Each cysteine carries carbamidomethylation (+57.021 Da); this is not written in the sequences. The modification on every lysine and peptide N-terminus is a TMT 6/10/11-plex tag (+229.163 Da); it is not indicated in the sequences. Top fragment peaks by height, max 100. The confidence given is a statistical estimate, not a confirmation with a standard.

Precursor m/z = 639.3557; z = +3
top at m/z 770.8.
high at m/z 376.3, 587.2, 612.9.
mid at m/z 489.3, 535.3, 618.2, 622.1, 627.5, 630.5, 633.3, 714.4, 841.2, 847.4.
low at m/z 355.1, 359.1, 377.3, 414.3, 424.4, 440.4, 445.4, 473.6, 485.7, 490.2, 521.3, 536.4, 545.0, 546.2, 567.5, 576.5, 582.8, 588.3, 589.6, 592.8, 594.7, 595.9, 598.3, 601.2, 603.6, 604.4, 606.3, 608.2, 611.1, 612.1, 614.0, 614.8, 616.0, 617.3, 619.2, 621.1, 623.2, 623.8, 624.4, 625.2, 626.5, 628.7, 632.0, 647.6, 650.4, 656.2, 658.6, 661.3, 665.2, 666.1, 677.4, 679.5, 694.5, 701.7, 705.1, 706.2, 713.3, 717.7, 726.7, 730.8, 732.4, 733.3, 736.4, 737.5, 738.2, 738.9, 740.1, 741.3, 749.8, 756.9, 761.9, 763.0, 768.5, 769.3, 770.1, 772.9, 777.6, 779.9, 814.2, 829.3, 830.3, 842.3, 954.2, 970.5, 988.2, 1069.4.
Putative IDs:
* PLFPGNDVDDQLK (secure)
Theoretical neutral mass: 1915.0457 Da
Precursor mass error: -0.2 ppm
Intensity explained: 46%
Cleavages seen: 7 of 12
Protein match: Cyclin-dependent kinase 5 (Cdk5, P49615)
Taxon: Mus musculus
Observed mass: 1915.045 Da
Residues whose order the peaks leave open: P1-L2, P4-D7, D10-Q11
Peak assignments: 770.8 = b12 2+, 376.3 = y1, 587.2 = b3, 489.3 = y2, 714.4 = b11 2+ or y4-H2O, 633.3 = precursor-H2O 3+, 535.3 = b8 2+, 847.4 = y5, 761.9 = b12-H2O 2+, 970.5 = b7, 440.4 = b2, 377.3 = y1 isotope, 732.4 = y4, 490.2 = y2 isotope, 733.3 = y4 isotope

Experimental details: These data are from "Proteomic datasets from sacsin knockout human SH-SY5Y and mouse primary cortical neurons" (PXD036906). Source species: Mus musculus. Proteins were digested with trypsin. Acquired with CID fragmentation. Expect fragment mass errors of up to 0.5 m/z.